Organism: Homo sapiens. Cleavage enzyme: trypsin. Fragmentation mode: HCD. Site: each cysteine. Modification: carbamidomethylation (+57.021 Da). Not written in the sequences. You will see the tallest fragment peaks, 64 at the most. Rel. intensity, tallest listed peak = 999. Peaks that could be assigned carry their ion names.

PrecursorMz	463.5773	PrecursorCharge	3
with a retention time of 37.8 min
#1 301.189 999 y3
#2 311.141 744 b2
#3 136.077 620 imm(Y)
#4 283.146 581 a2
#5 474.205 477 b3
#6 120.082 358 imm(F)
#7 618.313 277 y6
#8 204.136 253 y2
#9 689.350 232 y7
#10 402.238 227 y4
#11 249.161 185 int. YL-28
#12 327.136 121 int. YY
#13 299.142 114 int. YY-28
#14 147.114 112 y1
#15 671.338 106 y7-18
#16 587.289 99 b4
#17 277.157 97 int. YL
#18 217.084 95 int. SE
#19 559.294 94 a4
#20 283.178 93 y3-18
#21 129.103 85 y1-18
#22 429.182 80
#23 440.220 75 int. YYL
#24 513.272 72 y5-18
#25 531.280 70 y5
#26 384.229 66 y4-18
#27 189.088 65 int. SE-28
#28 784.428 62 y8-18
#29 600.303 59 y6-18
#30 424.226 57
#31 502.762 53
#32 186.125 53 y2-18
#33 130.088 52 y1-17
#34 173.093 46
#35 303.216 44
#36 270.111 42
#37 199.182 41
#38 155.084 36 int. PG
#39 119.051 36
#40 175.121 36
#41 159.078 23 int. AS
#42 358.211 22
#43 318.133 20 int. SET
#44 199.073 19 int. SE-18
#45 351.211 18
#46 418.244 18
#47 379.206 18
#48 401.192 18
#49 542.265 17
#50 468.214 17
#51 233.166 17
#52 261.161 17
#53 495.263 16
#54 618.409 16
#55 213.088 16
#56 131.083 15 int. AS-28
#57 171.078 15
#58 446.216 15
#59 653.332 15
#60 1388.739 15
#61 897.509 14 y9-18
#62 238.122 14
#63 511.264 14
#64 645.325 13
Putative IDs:
- FYYLIASETPGK, probability 0.99
Modifications: none; Bonds covered: 10 of 11; Protein's organism: Homo sapiens; Observed mass: 1387.710 Da; Residues whose order the peaks leave open: F1-Y2